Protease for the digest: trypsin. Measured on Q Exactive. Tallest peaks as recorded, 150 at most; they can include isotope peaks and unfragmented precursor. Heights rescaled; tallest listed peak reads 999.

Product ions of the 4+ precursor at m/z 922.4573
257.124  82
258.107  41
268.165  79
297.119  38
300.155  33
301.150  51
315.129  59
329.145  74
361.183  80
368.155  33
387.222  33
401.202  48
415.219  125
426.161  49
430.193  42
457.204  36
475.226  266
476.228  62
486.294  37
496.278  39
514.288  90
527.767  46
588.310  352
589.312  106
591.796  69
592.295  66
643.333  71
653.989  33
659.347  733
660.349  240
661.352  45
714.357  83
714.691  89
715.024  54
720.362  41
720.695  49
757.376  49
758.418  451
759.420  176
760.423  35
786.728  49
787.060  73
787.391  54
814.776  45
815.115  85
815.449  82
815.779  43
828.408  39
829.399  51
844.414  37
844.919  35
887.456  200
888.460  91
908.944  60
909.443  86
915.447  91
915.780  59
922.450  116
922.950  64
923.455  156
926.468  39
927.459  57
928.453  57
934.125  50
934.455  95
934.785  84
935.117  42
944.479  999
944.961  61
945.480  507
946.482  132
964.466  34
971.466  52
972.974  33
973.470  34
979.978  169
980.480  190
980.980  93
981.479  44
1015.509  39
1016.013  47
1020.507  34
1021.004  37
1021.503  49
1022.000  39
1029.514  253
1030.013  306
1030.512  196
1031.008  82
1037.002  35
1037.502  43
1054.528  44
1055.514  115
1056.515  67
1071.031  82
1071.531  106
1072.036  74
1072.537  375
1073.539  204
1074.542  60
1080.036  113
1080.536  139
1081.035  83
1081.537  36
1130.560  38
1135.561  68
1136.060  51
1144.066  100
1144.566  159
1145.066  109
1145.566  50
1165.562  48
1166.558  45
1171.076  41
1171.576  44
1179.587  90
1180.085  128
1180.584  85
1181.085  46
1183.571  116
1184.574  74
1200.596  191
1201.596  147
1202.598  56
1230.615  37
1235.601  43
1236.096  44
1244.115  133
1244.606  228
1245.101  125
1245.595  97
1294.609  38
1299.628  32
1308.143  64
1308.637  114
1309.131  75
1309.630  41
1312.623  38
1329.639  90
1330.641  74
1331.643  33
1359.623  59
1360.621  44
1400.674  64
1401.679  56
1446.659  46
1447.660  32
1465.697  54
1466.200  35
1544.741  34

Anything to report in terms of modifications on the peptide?
Yes, namely carbamidomethylation on C10 and deamidation on N12.

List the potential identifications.
LTAEVENAKC[+57.0215]QN[+0.9840]SKLEAAVTQAEQQGEVALNDAR
Est. probability: 90%
Alternatives: LTAEVENAKC[+57.0215]Q[+0.9840]NSKLEAAVTQAEQQGEVALNDAR (confidence 5%)
Too few site-determining ions to place the modification firmly.

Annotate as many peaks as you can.
944.479 is y9 | 659.347 is y6 | 945.480 is y9 iso1 | 758.418 is y7 | 1072.537 is y10 | 588.310 is y5 | 1030.013 is b19++ iso1 | 475.226 is y4 | 1029.514 is b19++ | 660.349 is y6 iso1 | 1244.606 is b11 | 1073.539 is y10 iso1 | 887.456 is y8 | 1030.512 is b19++ iso2 | 1200.596 is y11 | 980.480 is b18++ iso1 | 759.420 is y7 iso1 | 979.978 is b18++ | 1144.566 is b21++ iso1 | 1201.596 is y11 iso1 | 1080.536 is b20++ iso1 | 1244.115 is b23++ | 946.482 is y9 iso2 | 1180.085 is b22++ iso1 | 415.219 is b4 | 922.450 is parent++++ | 1183.571 is y11-NH3 | 1055.514 is y10-NH3 | 1308.637 is b24++ iso1 | 1080.036 is b20++ | 1145.066 is b21++ iso2 | 589.312 is y5 iso1 | 1071.531 is b20-H2O++ iso1 | 1144.066 is b21++ | 934.455 is b26+++ iso1 | 980.980 is b18++ iso2 | 888.460 is y8 iso1 | 1329.639 is y12 | 1179.587 is b22++ | 514.288 is b5 | 909.443 is b16++ iso1 | 1180.584 is b22++ iso2 | 934.785 is b26+++ iso2 | 1081.035 is b20++ iso2 | 1031.008 is b19++ iso3 | 257.124 is internal-QQ | 1071.031 is b20-H2O++ | 361.183 is y3 | 268.165 is b3-H2O | 1309.131 is b24++ iso2 | 1330.641 is y12 iso1 | 1184.574 is y11-NH3 iso1 | 329.145 is internal-QAE | 1072.036 is b20-H2O++ iso2 | 787.060 is b22+++ iso1 | 643.333 is b6 | 591.796 is y11-H2O++ | 1135.561 is b21-NH3++ | 1056.515 is y10-NH3 iso1 | 592.295 is y11-H2O++ iso1 | 1400.674 is y13 | 1308.143 is b24++ | 476.228 is y4 iso1 | 908.944 is b16++ | 1074.542 is y10 iso2 | 315.129 is internal-ENA | 1359.623 is b12 | 927.459 is y9-NH3 | 1202.598 is y11 iso2 | 1401.679 is y13 iso1 | 787.391 is b22+++ iso2 | 971.466 is b18-NH3++ | 301.150 is internal-TQA | 1136.060 is b21-NH3++ iso1 | 1145.566 is b21++ iso3 | 934.125 is b26+++ | 720.695 is b20+++ iso1 | 786.728 is b22+++ | 757.376 is b7 | 1021.503 is b19-H2O++ iso2 | 401.202 is internal-TAEV | 527.767 is y10-H2O++ | 1181.085 is b22++ iso3 | 1446.659 is b13 | 661.352 is y6 iso2 | 1236.096 is b23-NH3++ iso1 | 1171.576 is b22-NH3++ iso1 | 1360.621 is b12 iso1 | 981.479 is b18++ iso3 | 1054.528 is y10-H2O | 1235.601 is b23-NH3++ | 935.117 is b26+++ iso3 | 430.193 is internal-TQAE | 720.362 is b20+++ | 258.107 is internal-EQ | 1309.630 is b24++ iso3 | 1171.076 is b22-NH3++ | 1022.000 is b19-H2O++ iso3 | 1015.509 is y28+++ | 496.278 is b5-H2O | 828.408 is b8 | 926.468 is y9-H2O | 297.119 is internal-ENA-H2O | 1312.623 is y12-NH3 | 844.414 is b15++ | 1021.004 is b19-H2O++ iso1 | 486.294 is a5 | 457.204 is internal-QAEQ | 1081.537 is b20++ iso3 | 844.919 is b15++ iso1 | 760.423 is y7 iso2 | 1020.507 is b19-H2O++ | 1331.643 is y12 iso2 | 300.155 is internal-AEV | 387.222 is a4 | 1447.660 is b13 iso1 | 1299.628 is b24-NH3++

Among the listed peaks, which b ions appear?
b4, b5, b6, b7, b8, b11, b12, b13, b15, b16, b18, b19, b20, b21, b22, b23, b24 and b26.

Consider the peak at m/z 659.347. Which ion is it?
Ion: y6. m/z: 659.347. Corresponds to the last 6 residues (ALNDAR), charge 1+.

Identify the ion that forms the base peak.
At m/z 944.479 the ion is y9, which denotes the last 9 residues (GEVALNDAR), charge 1+.